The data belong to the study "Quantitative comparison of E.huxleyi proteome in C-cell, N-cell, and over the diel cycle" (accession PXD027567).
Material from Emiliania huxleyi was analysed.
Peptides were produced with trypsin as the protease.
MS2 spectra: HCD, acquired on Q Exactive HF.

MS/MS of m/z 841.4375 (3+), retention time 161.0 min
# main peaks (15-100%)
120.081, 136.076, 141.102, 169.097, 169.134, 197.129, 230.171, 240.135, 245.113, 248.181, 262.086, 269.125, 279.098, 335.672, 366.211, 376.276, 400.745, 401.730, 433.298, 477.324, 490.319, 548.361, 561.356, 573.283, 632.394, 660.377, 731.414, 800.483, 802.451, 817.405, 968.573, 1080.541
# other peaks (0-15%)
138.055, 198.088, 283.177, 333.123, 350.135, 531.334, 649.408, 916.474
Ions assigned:
Y immonium 136.076
int. AP-CO 141.102
int. AP 169.097
whole tag 230.171
int. APA 240.135
int. M(+15.99)N 262.086
int. YD 279.098
int. AM(+15.99)N 333.123
int. AYD 350.135
y1 376.276
y7 2+ 400.745
y2 433.298
y3 490.319
b3 531.334
y4 561.356
y5 632.394
b4 660.377
b5 731.414
y7 800.483
b6 802.451
y9 968.573
b8 1080.541
Best match: (+229.16)-STLEAAYDAAM(+15.99)NAPAPAAAGGK(+229.16)
Confidence: very strong
Other candidates: none
Monoisotopic mass: 2521.2888 Da; Error: +0.7 ppm; Explained intensity: 67%; Residues whose order the peaks leave open: S1-L3, Y7-D8, A9-A13, P14-A15, P16-A17